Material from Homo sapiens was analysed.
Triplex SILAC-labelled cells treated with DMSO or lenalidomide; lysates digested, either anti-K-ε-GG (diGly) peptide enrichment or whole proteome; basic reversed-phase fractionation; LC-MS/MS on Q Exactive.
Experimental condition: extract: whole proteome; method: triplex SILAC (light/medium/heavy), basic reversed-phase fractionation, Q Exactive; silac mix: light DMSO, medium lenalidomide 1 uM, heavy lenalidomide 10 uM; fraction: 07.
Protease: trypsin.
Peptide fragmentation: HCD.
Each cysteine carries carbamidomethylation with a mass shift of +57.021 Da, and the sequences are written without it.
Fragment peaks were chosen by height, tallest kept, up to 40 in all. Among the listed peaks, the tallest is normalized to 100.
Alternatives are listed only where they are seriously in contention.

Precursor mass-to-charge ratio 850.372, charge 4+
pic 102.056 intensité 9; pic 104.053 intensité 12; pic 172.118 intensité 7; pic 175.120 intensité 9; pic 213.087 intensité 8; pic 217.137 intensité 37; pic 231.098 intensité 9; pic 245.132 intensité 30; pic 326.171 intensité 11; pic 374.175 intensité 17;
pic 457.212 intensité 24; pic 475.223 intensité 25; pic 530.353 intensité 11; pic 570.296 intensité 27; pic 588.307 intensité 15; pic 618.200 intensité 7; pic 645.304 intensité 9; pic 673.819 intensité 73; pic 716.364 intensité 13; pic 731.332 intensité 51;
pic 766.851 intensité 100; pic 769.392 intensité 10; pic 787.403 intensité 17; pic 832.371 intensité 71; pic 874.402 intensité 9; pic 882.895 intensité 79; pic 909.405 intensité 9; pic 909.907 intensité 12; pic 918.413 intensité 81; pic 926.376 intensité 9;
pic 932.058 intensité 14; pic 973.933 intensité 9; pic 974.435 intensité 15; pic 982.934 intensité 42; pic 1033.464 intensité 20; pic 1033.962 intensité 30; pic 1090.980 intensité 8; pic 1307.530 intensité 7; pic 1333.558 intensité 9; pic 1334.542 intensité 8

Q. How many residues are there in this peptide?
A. Its length is 31 residues.

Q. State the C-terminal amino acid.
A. R, arginine.

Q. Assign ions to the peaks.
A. 102.056: E immonium, 104.053: M immonium, 175.120: y1, 213.087: internal ET-H2O, 217.137: a2, 231.098: internal ET, 245.132: b2, 374.175: b3, 457.212: b4-H2O, 475.223: b4, 530.353: y4, 570.296: b5-H2O, 588.307: b5, 645.304: y11++, 673.819: y12++, 716.364: b6, 731.332: y13++, 766.851: y14++, 769.392: b7-H2O, 787.403: b7, 832.371: y15++, 882.895: y16++, 909.405: y17-H2O++, 909.907: y17-NH3++, 918.413: y17++, 973.933: y18-H2O++, 974.435: y18-H2O++ 13C, 982.934: y18++, 1033.464: y19++, 1033.962: y19++ 13C, 1090.980: y20++, 1333.558: b12

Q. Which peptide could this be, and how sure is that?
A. MLETIQASDDNDTEATMADGGAEEEEDRKAR - very strong

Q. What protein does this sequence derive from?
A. Zinc finger and BTB domain-containing protein 16 (ZBTB16, Q05516), residues 121 to 151.